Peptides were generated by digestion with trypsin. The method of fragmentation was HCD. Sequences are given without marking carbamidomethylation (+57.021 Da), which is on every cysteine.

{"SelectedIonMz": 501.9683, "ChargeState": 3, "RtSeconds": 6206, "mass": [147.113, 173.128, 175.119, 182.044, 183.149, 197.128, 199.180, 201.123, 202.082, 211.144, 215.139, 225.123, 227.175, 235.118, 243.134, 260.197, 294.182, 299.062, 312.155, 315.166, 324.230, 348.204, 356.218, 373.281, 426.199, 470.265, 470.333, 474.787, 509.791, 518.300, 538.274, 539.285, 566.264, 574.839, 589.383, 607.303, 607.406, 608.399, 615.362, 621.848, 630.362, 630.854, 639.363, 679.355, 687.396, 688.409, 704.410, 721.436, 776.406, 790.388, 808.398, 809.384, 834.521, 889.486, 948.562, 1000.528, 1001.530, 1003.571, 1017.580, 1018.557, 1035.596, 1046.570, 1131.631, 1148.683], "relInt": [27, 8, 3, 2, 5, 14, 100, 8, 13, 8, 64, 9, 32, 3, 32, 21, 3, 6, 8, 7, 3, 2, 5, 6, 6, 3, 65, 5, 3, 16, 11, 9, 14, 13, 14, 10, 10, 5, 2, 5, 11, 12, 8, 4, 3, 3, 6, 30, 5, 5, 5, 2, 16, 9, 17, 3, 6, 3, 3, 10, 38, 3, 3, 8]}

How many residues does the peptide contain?
13 residues.

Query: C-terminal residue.
Lysine [K].

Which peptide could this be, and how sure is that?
{"LLELSNLNHPLLK": "99%"}

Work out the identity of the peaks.
147.113 = y1, 260.197 = y2, 373.281 = y3, 470.333 = y4, 721.436 = y6, 834.521 = y7, 948.562 = y8, 474.787 = y8++, 1035.596 = y9, 518.300 = y9++, 1148.683 = y10, 574.839 = y10++, 639.363 = y11++, 227.175 = b2, 356.218 = b3, 704.410 = y6-NH3, 1017.580 = y9-H2O, 509.791 = y9-NH3++, 630.362 = y11-H2O++, 630.854 = y11-NH3++, 687.396 = y12-NH3++, 199.180 = a2, 173.128 = internal LS-CO, 183.149 = internal PL-CO, 201.123 = internal LS, 202.082 = internal SN, 211.144 = internal PL, 215.139 = internal LE-CO, 225.123 = internal LE-H2O, 235.118 = internal HP, 243.134 = internal LE, 315.166 = internal LSN, 324.230 = internal PLL, 348.204 = internal HPL

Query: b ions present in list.
b2 and b3.

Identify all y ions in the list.
y1, y2, y3, y4, y6, y7, y8, y9, y10 and y11.

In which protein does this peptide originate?
HD family phosphohydrolase (B9G79_11395, A0A1Z3N9H6, Bdellovibrio bacteriovorus), residues 558 to 570 (other genes whose proteins hold it: 3).

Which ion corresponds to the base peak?
The annotation at m/z 199.180 is a2, which stands for the first 2 residues (LL), charge 1+, minus CO.